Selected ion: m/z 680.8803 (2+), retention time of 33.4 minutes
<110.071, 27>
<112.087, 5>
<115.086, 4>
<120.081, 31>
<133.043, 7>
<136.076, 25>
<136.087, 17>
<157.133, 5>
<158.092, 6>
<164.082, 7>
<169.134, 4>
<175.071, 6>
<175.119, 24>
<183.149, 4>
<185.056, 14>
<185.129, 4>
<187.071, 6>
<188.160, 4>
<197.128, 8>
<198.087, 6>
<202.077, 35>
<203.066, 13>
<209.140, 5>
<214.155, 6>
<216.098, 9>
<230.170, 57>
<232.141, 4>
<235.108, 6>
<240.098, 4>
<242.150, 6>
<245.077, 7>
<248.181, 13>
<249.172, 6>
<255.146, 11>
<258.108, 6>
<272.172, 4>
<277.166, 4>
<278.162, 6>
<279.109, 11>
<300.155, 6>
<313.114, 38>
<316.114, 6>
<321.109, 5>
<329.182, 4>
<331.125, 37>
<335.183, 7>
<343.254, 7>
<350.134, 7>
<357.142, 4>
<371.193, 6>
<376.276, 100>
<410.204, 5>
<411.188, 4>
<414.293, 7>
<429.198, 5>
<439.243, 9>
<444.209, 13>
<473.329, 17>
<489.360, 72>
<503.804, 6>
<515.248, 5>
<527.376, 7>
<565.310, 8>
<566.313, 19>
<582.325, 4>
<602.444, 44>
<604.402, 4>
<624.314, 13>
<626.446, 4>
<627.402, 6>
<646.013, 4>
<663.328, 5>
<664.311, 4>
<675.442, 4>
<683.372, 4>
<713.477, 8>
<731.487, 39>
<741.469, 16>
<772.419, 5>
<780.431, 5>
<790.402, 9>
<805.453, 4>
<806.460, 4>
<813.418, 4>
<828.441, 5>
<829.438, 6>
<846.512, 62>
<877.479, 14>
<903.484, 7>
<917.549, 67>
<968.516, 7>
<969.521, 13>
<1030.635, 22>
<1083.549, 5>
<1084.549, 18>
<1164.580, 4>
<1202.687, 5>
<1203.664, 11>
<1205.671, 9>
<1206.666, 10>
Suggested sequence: DSQLADELLK(+229.16)
Conf.: near certain, 99%
Chemical formula: C56[13C]4H102N13[15N]O21
Mass error: +0.9 ppm
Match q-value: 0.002
Protein match: DUF255 domain-containing protein (EU348_04125, A0A411DJ40)
Neutral mass: 1359.746 Da
Order not shown by the fragments: D1-S2
Peak labels: internal LA-CO (157.133); a2+ (175.071); b2-H2O+ (185.056); internal LA (185.129); internal AD (187.071); internal SQ-H2O (198.087); b2+ (203.066); internal QL-CO (214.155); internal SQ (216.098); intact tag (230.170); internal QL (242.150); internal DE (245.077); internal LAD (300.155); b3-H2O+ (313.114); internal ADE (316.114); internal SQL (329.182); b3+ (331.125); y1+ (376.276); internal LADE (429.198); b4+ (444.209); y2+ (489.360); b5+ (515.248); y3+ (602.444); y4-H2O+ (713.477); y4+ (731.487); y5+ (846.512); y6+ (917.549); y7+ (1030.635)

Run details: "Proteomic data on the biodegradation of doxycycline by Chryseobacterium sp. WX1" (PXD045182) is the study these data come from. The material is from Chryseobacterium sp. P567. Recorded for this sample: strain: WX1; material: cells; time: 24 h; medium: doxycycline degradation medium. The proteins were cleaved with trypsin. The instrument in this experiment was Orbitrap Exploris 480; ions were fragmented by HCD.